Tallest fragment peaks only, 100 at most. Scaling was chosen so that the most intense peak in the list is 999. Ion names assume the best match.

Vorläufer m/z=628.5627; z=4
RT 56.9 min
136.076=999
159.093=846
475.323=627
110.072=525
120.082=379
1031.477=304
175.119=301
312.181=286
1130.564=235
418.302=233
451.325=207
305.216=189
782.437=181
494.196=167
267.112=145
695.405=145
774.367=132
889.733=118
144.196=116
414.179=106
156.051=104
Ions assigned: 136.08 = Imm-Y | 159.09 = Imm-W | 475.32 = b2 | 110.07 = Imm-H | 120.08 = Imm-F | 1031.48 = y7 | 175.12 = y1 | 312.18 = y2 | 418.30 = b1 | 305.22 = intact tag | 782.44 = b5 | 267.11 = int. EH | 695.41 = b4 | 774.37 = y5 | 414.18 = int. FEH
Rank 1: (tmtpro)-LGYGSWFEHVQEFWEHR
Confidence: 99%
Modified residues: a TMTpro tag on the N-terminus | Chemical formula: C113[13C]7H160N28[15N]2O30 | Monoisotopic mass: 2510.2092 Da | Explained intensity: 85% | Cleavages seen: 8 of 16 | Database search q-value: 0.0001 | Protein: Sulfotransferase 4A1 (Sult4a1, P63046) | Measured neutral mass: 2510.222 Da

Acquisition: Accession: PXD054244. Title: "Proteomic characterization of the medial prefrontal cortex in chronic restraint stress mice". This sample is of Mus musculus origin. Experimental condition: material: medial prefrontal cortex. Enzymatic digestion was performed using trypsin. Instrument: Orbitrap Fusion Lumos.